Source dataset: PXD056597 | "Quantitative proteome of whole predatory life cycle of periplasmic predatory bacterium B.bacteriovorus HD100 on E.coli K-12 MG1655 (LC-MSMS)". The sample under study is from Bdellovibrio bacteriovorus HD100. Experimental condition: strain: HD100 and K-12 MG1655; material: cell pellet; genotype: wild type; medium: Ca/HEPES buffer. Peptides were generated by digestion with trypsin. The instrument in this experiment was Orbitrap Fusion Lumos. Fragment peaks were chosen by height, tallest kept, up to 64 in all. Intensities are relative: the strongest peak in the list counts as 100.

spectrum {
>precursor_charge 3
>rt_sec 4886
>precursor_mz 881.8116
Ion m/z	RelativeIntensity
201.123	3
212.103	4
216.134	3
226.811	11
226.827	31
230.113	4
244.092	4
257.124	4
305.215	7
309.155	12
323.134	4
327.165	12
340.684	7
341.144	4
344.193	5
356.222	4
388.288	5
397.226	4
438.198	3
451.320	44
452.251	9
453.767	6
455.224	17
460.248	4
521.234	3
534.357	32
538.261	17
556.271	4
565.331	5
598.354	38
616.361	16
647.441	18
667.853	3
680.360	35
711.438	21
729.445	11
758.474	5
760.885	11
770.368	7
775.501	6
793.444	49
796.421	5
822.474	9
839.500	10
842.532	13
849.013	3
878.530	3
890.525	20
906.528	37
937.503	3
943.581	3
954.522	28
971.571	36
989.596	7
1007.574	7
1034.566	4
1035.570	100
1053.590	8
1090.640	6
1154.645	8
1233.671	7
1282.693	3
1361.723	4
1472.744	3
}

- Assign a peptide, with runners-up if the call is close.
  (tmtpro)-M(ox)LDILEPTQQTVDQLM(ox)K(tmtpro) 0.99

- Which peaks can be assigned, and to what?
  * 201.123 = int. TV
* 212.103 = int. TQ-H2O
* 230.113 = int. TQ
* 244.092 = int. DQ
* 257.124 = int. QQ
* 305.215 = intact tag
* 309.155 = int. PTQ-H2O
* 327.165 = int. PTQ
* 356.222 = y3++
* 451.320 = y1
* 452.251 = b1
* 455.224 = int. PTQQ
* 534.357 = y2-CH4SO
* 556.271 = int. PTQQT
* 565.331 = b2
* 598.354 = y2
* 616.361 = b3-CH4SO
* 647.441 = y3-CH4SO
* 680.360 = b3
* 711.438 = y3
* 729.445 = b4-CH4SO
* 775.501 = y4-CH4SO
* 793.444 = b4
* 796.421 = y11-NH3++
* 822.474 = y4-NH3
* 839.500 = y4
* 842.532 = b5-CH4SO
* 878.530 = a5
* 890.525 = y5-CH4SO
* 906.528 = b5
* 937.503 = y5-NH3
* 954.522 = y5
* 971.571 = b6-CH4SO
* 989.596 = y6-CH4SO
* 1007.574 = a6
* 1035.570 = b6
* 1053.590 = y6
* 1090.640 = y7-CH4SO
* 1154.645 = y7
* 1233.671 = b8
* 1282.693 = y8
* 1361.723 = b9

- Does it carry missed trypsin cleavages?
  No missed cleavages.

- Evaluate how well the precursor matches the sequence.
  Calculation gives m/z 881.8125, hence an error of -1.0 ppm.

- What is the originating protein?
  Small ribosomal subunit protein uS10 (rpsJ, Q6MJ14), residues 73 to 89.

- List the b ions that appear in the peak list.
  b1, b2, b3, b4, b5, b6, b8 and b9.